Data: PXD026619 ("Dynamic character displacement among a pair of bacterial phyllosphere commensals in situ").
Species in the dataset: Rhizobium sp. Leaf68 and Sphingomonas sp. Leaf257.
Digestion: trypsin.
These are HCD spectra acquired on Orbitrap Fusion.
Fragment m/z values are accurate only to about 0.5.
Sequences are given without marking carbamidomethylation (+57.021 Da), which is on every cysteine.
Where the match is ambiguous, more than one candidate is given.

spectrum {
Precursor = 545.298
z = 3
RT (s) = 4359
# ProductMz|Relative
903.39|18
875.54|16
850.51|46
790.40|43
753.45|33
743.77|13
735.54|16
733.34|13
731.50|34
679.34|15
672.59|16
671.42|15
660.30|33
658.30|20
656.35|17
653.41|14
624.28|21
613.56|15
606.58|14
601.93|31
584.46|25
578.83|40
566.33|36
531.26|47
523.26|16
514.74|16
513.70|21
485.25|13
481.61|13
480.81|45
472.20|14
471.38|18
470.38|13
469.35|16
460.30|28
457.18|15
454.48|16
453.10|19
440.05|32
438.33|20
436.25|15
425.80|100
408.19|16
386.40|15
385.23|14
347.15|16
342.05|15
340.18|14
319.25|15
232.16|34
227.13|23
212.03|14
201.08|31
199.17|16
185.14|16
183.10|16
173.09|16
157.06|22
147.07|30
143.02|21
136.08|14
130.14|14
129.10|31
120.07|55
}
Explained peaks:
mz,ion
425.80,y7 2+
850.51,y7
566.33,b6-H2O
753.45,y6
129.10,b2
147.07,y1
584.46,b6
624.28,y5
471.38,b5
469.35,y8 2+
735.54,b14-H2O 2+ or y6-H2O
340.18,b4-H2O or b7-H2O 2+
136.08,immonium Y
606.58,b12 2+
Call: GATQIILSPENSYLK 0.99
Bonds covered: 9 of 14
Precursor neutral mass: 1632.872 Da
Residues whose order the peaks leave open: G1-A2, T3-I5, N11-S12, Y13-L14